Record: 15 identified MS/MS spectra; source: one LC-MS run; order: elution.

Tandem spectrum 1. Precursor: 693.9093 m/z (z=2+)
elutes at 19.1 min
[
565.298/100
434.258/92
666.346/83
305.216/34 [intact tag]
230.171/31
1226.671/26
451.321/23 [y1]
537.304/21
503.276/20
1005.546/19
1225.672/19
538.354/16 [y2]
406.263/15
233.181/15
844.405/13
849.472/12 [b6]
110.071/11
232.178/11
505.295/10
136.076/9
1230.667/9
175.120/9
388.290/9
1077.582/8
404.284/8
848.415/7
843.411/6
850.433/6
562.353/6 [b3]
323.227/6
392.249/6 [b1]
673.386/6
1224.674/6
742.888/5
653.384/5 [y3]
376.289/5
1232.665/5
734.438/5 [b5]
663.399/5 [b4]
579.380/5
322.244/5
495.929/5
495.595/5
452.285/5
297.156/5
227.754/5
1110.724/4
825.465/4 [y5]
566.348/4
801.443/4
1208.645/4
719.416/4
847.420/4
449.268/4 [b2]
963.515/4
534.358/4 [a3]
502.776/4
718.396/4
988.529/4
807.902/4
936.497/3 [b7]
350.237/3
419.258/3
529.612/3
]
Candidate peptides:
1. (tmtpro)-SGLTADSK(tmtpro) [probable]
Calculated mass: 1385.8011 Da
Explained intensity: 16%
Protein's organism: Homo sapiens
Measured neutral mass: 1385.804 Da

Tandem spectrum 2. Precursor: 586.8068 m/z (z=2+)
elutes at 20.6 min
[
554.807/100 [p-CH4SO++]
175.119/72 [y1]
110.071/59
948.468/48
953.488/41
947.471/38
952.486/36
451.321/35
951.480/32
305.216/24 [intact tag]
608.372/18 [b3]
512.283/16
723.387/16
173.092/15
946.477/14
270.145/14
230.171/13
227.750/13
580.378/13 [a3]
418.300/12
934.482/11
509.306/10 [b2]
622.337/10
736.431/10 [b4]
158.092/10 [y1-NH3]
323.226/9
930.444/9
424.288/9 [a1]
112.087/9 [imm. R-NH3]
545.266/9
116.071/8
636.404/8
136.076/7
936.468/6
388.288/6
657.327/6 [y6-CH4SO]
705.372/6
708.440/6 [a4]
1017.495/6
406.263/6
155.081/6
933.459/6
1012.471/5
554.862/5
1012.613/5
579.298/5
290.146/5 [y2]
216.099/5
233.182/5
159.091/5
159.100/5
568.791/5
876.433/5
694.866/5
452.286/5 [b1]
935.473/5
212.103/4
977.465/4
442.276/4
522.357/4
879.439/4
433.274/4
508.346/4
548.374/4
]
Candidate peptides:
1. (tmtpro)-FGVQM(ox)DR [confident]
Calculated mass: 1171.5980 Da
Explained intensity: 33%
Protein's organism: Homo sapiens
Measured neutral mass: 1171.599 Da

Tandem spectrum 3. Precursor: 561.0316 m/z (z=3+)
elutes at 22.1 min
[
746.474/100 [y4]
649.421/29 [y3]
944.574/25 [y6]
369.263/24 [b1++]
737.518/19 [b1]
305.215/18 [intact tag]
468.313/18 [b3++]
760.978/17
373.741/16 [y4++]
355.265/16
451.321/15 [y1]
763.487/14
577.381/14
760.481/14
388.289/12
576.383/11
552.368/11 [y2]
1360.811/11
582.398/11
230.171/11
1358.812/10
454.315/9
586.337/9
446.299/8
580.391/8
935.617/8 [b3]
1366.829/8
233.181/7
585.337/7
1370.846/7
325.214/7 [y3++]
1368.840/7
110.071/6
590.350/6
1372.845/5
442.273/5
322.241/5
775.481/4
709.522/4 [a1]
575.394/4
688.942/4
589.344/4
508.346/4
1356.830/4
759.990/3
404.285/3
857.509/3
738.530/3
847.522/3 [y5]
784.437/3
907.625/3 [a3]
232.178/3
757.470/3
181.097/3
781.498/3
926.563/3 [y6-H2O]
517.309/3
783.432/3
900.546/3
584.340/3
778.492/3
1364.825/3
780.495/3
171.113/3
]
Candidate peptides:
1. (tmtpro)-K(tmtpro)PTPPTK(tmtpro) [confident]
Calculated mass: 1680.0756 Da
Explained intensity: 49%
Protein's organism: Homo sapiens
Measured neutral mass: 1680.073 Da

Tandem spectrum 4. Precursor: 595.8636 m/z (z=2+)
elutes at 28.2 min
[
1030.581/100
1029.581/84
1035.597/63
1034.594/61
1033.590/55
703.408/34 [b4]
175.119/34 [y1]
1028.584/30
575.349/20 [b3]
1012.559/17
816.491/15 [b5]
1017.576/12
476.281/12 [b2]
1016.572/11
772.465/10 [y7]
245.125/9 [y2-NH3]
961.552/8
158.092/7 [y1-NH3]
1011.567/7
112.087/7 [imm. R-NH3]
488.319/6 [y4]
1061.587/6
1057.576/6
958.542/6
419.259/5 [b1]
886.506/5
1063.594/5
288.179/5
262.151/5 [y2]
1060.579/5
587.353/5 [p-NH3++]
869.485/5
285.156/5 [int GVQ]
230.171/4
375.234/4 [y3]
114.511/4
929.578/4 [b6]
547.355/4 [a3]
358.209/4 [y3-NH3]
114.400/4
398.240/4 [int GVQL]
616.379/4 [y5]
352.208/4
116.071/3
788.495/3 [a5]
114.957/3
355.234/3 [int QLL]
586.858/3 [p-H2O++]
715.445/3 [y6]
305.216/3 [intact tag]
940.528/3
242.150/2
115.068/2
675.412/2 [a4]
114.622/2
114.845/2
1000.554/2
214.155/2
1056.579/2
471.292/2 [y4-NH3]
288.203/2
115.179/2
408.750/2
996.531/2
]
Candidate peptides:
1. (tmtpro)-NGVQLLSR [confident]
Calculated mass: 1189.7104 Da
Explained intensity: 29%
Protein's organism: Homo sapiens
Measured neutral mass: 1189.713 Da

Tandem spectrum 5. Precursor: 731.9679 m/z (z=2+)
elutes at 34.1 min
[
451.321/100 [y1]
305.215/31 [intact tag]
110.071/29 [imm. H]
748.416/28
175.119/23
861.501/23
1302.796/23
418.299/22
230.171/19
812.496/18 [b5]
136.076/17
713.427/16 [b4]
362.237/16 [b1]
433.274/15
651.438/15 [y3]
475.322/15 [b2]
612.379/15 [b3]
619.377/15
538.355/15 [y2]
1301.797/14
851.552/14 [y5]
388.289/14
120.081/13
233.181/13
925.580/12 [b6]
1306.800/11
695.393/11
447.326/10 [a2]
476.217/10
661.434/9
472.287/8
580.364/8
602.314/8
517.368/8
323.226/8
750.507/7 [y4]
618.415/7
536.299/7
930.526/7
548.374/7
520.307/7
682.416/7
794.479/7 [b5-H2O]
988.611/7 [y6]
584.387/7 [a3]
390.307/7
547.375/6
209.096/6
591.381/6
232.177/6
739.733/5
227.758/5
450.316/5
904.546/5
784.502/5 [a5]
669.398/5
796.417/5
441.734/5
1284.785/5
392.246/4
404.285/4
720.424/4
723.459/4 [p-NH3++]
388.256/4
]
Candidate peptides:
1. (tmtpro)-GLHTVLSK(tmtpro) [confident]
Calculated mass: 1461.9164 Da
Explained intensity: 43%
Protein's organism: Homo sapiens
Measured neutral mass: 1461.921 Da

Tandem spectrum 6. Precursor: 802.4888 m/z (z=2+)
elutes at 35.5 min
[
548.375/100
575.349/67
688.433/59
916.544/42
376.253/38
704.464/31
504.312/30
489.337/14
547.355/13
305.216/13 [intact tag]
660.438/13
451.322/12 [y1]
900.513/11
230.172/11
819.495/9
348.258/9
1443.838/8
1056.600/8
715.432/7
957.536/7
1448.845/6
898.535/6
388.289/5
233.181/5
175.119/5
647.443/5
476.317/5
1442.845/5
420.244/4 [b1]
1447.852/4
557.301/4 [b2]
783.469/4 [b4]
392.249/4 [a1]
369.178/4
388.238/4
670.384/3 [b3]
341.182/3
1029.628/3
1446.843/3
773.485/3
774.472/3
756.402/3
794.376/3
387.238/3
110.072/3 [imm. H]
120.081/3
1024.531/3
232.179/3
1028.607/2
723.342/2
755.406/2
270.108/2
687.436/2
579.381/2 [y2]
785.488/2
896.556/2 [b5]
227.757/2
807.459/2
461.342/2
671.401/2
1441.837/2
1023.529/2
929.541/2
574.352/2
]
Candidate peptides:
1. (tmtpro)-DHLLLEQK(tmtpro) [probable]
Calculated mass: 1602.9590 Da
Explained intensity: 8%
Protein's organism: Homo sapiens
Measured neutral mass: 1602.963 Da
Probable second peptide in the scan: (tmtpro)-SLSTGGSEVENEDAGFSAADR, charge 3, m/z 801.71; its peaks: y1 175.119, y7 723.342, y8 794.376, b6 807.459, b8 1023.529

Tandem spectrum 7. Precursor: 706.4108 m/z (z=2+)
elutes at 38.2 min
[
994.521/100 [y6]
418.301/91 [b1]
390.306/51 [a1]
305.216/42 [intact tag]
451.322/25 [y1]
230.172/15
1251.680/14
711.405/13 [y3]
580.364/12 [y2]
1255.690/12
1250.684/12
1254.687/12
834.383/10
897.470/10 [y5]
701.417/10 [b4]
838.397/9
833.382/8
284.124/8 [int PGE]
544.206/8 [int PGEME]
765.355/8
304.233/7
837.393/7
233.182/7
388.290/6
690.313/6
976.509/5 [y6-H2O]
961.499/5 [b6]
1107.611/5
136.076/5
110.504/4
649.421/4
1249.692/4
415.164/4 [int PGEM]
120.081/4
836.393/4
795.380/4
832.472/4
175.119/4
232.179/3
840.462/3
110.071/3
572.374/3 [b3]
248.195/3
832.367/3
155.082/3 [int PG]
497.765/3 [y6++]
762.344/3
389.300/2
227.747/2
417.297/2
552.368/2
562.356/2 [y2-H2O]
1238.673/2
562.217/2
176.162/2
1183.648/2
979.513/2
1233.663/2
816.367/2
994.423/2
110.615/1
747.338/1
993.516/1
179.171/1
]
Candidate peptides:
1. (tmtpro)-LPGEMEK(tmtpro) [confident]
Calculated mass: 1410.8038 Da
Explained intensity: 64%
Protein's organism: Homo sapiens
Measured neutral mass: 1410.807 Da

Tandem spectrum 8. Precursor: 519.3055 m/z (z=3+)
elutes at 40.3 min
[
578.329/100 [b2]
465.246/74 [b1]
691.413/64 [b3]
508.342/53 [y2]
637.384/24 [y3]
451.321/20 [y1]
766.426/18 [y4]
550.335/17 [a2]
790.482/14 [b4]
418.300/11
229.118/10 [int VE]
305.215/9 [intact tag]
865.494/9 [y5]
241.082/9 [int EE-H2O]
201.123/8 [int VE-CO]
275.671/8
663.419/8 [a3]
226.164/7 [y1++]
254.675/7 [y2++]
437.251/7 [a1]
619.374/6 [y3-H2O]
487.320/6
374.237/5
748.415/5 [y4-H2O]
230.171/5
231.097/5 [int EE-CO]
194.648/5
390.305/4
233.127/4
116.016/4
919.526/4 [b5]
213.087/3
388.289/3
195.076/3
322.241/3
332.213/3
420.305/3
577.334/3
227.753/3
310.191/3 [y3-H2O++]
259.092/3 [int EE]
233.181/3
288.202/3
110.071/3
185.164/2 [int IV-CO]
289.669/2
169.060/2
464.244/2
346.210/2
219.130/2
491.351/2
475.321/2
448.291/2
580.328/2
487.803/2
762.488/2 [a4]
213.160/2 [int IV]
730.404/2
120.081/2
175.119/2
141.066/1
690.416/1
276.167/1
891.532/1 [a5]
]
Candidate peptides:
1. (tmtpro)-C(cam)IIVEEGK(tmtpro) [confident]
Calculated mass: 1554.8937 Da
Explained intensity: 81%
Protein's organism: Homo sapiens
Measured neutral mass: 1554.895 Da

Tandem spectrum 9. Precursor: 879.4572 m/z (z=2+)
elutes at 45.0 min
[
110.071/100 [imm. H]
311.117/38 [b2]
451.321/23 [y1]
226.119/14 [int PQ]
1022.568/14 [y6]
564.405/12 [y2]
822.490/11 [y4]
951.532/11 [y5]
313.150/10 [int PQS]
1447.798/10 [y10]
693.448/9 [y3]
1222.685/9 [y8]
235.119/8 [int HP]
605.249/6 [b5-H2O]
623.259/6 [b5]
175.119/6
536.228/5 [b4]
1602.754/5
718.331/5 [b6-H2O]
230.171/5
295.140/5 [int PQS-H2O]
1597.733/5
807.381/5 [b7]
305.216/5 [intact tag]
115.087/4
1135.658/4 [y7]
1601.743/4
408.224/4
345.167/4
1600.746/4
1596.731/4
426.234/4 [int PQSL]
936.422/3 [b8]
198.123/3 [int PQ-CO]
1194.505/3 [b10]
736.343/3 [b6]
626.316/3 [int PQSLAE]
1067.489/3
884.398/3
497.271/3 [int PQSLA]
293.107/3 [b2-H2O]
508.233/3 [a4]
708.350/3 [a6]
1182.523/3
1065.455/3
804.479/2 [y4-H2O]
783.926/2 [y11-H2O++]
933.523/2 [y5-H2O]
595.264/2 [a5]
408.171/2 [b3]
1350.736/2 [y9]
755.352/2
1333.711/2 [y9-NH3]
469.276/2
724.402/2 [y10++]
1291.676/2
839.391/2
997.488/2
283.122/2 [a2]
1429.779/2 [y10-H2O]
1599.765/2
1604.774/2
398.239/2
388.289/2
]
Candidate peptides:
1. (ac)-MHPQSLAEEEIK(tmtpro) [confident]
Calculated mass: 1756.8990 Da
Explained intensity: 83%
Measured neutral mass: 1756.900 Da

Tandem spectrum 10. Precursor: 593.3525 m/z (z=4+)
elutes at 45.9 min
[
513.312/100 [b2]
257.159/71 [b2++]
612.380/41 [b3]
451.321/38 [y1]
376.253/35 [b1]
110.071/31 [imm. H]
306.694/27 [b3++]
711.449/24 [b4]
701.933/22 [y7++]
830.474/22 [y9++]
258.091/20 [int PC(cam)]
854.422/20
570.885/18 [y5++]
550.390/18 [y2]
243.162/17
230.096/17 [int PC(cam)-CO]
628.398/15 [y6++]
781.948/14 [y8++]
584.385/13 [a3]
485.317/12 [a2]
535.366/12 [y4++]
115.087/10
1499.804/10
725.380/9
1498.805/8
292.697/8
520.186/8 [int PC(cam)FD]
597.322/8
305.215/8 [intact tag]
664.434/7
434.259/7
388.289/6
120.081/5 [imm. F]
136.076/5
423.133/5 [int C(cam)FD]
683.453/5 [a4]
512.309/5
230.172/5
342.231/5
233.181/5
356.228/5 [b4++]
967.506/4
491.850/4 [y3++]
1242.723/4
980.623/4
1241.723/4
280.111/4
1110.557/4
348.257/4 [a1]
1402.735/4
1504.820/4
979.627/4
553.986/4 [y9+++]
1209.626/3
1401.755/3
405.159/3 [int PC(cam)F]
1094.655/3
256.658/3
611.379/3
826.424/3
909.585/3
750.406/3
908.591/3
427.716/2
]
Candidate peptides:
1. (tmtpro)-AHVVPC(cam)FDASK(tmtpro)VK(tmtpro) [confident]
Calculated mass: 2369.3711 Da
Explained intensity: 75%
Protein's organism: Homo sapiens
Measured neutral mass: 2369.381 Da

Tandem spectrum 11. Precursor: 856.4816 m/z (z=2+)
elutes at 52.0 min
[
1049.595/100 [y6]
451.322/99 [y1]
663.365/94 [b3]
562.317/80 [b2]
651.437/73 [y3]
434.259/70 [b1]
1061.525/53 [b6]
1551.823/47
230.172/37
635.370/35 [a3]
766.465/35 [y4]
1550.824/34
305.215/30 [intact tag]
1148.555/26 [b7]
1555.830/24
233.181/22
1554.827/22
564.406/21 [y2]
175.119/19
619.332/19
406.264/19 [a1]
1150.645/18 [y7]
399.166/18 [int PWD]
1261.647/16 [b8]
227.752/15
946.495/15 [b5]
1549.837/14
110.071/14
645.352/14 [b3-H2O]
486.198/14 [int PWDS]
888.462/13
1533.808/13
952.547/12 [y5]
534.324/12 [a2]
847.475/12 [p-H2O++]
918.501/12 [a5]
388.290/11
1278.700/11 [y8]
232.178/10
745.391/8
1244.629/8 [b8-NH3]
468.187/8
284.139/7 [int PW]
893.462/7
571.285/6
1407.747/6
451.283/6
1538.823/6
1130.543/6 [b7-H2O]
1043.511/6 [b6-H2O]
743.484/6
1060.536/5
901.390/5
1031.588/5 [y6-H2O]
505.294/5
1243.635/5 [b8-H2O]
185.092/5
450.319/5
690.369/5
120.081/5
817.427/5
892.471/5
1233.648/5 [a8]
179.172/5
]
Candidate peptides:
1. (tmtpro)-EQTPWDSIK(tmtpro) [confident]
Calculated mass: 1710.9438 Da
Explained intensity: 69%
Protein's organism: Homo sapiens
Measured neutral mass: 1710.949 Da

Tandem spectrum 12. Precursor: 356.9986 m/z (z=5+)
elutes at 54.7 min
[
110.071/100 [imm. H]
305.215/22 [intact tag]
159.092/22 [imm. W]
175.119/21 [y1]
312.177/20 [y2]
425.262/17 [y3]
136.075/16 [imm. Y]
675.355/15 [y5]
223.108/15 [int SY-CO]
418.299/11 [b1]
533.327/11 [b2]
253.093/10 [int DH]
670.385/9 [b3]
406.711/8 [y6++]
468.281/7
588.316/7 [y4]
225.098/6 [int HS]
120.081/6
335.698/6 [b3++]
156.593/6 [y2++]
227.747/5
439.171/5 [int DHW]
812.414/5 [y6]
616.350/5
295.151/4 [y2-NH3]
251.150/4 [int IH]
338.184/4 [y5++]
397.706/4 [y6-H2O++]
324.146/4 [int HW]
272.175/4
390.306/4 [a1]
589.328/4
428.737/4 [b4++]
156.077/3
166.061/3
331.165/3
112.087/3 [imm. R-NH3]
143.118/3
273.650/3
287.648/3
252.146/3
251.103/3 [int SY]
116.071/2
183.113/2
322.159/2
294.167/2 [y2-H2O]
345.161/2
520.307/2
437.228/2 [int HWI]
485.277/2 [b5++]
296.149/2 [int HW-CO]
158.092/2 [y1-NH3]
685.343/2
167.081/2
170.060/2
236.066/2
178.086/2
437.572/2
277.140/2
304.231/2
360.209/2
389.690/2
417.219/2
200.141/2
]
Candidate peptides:
1. (tmtpro)-LDHWIHSYLHR [confident]
Calculated mass: 1779.9494 Da
Explained intensity: 81%
Protein's organism: Homo sapiens
Measured neutral mass: 1779.957 Da

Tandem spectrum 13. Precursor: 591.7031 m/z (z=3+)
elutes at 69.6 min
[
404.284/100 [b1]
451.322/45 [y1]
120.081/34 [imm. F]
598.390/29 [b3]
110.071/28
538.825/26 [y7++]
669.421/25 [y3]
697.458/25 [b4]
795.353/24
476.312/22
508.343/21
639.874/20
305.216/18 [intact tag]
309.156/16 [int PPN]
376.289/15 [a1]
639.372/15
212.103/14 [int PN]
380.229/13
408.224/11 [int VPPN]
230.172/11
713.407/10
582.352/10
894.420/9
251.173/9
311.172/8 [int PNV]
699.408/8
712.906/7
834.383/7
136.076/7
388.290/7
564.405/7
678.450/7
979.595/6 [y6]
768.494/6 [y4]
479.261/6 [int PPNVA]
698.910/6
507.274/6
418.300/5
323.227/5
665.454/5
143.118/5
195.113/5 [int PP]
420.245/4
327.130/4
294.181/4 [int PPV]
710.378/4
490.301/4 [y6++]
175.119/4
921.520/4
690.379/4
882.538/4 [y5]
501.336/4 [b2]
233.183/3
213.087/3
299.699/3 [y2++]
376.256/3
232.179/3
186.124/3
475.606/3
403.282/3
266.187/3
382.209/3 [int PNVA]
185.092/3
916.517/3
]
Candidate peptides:
1. (tmtpro)-VPPVPPNVAFK(tmtpro) [confident]
Calculated mass: 1772.0846 Da
Explained intensity: 56%
Protein's organism: Homo sapiens
Measured neutral mass: 1772.087 Da

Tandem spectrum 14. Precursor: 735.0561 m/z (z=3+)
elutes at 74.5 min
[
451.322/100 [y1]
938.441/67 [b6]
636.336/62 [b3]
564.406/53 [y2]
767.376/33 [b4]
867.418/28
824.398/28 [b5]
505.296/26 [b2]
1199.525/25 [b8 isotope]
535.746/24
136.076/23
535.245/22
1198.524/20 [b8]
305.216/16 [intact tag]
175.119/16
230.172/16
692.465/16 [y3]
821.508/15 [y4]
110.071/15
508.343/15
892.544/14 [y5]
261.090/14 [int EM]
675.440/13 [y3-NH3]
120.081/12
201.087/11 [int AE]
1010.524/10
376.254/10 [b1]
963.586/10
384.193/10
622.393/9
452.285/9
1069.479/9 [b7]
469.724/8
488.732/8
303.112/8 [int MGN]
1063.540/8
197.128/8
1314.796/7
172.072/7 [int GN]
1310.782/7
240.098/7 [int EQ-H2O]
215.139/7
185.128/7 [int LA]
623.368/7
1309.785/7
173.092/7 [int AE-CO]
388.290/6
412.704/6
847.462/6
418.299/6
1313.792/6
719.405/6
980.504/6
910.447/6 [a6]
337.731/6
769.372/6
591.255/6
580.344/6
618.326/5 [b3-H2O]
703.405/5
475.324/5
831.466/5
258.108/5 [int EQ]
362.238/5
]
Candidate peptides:
1. (tmtpro)-AEMMGNMELAEQLK(tmtpro) [confident]
Calculated mass: 2202.1344 Da
Explained intensity: 61%
Protein's organism: Homo sapiens
Measured neutral mass: 2202.146 Da

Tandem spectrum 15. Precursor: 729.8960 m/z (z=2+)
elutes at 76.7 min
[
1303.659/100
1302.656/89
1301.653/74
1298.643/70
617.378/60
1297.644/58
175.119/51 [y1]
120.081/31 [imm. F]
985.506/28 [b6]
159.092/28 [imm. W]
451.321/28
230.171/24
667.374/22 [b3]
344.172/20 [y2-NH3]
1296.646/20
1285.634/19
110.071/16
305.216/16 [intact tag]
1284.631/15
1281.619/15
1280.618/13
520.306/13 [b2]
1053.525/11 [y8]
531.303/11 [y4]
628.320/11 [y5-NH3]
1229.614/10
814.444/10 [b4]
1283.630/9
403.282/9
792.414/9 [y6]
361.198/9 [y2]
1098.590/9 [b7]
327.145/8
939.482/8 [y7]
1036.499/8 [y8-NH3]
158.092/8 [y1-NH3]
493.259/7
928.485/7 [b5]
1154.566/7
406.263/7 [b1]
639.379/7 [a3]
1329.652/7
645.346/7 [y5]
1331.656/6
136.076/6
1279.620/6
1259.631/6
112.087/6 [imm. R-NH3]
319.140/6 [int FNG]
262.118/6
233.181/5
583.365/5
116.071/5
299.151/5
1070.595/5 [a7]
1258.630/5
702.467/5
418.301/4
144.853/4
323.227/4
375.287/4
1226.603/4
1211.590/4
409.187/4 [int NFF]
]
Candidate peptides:
1. (tmtpro)-TNFFNGIWR [confident]
Calculated mass: 1457.7740 Da
Explained intensity: 32%
Protein's organism: Homo sapiens
Measured neutral mass: 1457.777 Da

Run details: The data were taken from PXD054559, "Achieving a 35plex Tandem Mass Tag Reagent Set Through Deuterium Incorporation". Species: Homo sapiens. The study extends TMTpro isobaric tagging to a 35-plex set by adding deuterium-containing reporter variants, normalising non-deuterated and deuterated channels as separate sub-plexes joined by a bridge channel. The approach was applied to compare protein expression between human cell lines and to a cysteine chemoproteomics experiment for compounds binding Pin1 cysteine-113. Peptides were produced with trypsin as the protease. Ion dissociation was performed by HCD.